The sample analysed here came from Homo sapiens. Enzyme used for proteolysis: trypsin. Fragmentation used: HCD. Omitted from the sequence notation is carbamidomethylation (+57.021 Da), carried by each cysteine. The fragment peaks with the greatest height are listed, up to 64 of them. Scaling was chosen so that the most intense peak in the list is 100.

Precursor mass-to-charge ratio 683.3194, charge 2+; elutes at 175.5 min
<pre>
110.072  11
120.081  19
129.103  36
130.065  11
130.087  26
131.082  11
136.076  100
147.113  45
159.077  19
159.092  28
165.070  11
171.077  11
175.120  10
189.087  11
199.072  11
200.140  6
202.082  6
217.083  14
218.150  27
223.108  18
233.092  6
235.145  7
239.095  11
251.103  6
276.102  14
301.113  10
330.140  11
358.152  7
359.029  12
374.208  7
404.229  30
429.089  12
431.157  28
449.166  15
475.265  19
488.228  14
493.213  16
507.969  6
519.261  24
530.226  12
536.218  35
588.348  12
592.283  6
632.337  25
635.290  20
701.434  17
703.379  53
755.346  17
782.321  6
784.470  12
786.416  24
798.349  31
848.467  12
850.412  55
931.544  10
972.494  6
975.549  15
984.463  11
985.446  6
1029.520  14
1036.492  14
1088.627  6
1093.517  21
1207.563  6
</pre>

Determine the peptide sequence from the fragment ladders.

Precursor neutral mass is 1364.624 Da (m/z 683.3194, charge state 2+).

In the y series, reading runs from the C-terminus and begins at water plus a proton (19.018):
y1 147.113: +128.095 = K
y2 218.150: +71.037 = A
y3 404.229: +186.079 = W
y4 519.261: +115.032 = D
y5 632.337: +113.076 = L/I
y6 703.379: +71.042 = A
y7 850.412: +147.033 = M(+15.99)
y8 1036.492: +186.080 = W
y9 1093.517: +57.025 = G
y10 1207.563: +114.046 = N
From the last y ion to the intact peptide (MH+): 158.07 = a gap consistent with A + S, or G + T

b ladder as read from the N-terminus, with a proton (1.007) as the base:
b2 159.077: +158.070 = a gap consistent with A + S, or G + T
b4 330.140: +171.063 = a gap consistent with G + N

These singly charged ions give only part of the sequence: [158.070 Da]NGWM(ox)ALDWAK. Leu and Ile weigh the same, so both are written L.

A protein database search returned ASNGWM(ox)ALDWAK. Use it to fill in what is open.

AS weighs 158.069, for the gap of 158.070.
Total: 1364.618 Da calculated, 1364.624 Da from the precursor.

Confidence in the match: 99%
Fragment assignments: 129.103 is y1-H2O | 130.087 is y1-NH3 | 131.082 is a2 | 147.113 is y1 | 159.077 is b2 | 159.092 is immonium W | 200.140 is y2-H2O | 218.150 is y2 | 330.140 is b4 | 358.152 is internal NGW | 404.229 is y3 | 519.261 is y4 | 632.337 is y5 | 703.379 is y6 | 786.416 is y7-CH4SO | 850.412 is y7 | 972.494 is y8-CH4SO | 1029.520 is y9-CH4SO | 1036.492 is y8 | 1093.517 is y9 | 1207.563 is y10